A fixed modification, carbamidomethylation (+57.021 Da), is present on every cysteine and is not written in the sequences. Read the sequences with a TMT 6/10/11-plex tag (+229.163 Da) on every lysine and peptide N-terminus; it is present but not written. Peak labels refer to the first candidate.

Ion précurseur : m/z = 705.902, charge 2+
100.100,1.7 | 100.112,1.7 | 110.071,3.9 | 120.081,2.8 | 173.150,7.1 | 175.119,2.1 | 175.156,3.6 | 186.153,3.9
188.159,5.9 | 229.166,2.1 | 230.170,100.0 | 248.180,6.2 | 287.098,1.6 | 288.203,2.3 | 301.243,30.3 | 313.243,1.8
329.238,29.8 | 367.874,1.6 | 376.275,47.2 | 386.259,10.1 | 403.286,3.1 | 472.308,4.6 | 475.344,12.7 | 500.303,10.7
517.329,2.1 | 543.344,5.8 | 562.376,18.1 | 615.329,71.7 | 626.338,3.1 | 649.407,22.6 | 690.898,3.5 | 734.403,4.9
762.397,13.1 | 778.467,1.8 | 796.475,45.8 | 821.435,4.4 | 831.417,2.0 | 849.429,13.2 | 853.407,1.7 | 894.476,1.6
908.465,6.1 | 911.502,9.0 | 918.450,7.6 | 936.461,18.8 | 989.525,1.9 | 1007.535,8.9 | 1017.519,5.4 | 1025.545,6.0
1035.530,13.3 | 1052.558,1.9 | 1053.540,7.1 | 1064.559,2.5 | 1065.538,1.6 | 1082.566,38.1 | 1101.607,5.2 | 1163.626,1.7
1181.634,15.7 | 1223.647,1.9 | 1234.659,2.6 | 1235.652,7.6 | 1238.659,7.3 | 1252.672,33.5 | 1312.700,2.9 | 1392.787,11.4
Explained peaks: 376.275 y1 +K; 475.344 y2 +V; 562.376 y3 +S; 649.407 y4 +S; 796.475 y5 +F; 911.502 y6 +D; 1025.545 y7 +N; 1082.566 y8 +G; 329.238 b1 +V; 386.259 b2 +G; 500.303 b3 +N; 615.329 b4 +D; 762.397 b5 +F; 849.429 b6 +S; 936.461 b7 +S; 1035.530 b8 +V; 778.467 y5-H2O; 894.476 y6-NH3; 1007.535 y7-H2O; 1064.559 y8-H2O; 1065.538 y8-NH3; 831.417 b6-H2O; 918.450 b7-H2O; 1017.519 b8-H2O; 301.243 a1; 472.308 a3; 734.403 a5; 821.435 a6; 908.465 a7; 287.098 internal GND; 120.081 imm(F); 230.170 cleaved tag
ID: VGNDFSSVK
Match probability: 0.99
Bond coverage: 8 of 8 | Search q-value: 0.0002 | Order not fixed by the main ion series: none

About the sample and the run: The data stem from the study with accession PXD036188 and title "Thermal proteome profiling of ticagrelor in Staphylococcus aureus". Taxon: Staphylococcus aureus. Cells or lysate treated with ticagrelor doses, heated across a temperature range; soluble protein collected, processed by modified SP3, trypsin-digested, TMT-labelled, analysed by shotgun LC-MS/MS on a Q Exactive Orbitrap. Sample details: tmt mix: ticagrelor doses and temperatures (2D thermal proteome profiling). Proteolytic enzyme: trypsin. The instrument used was Q Exactive.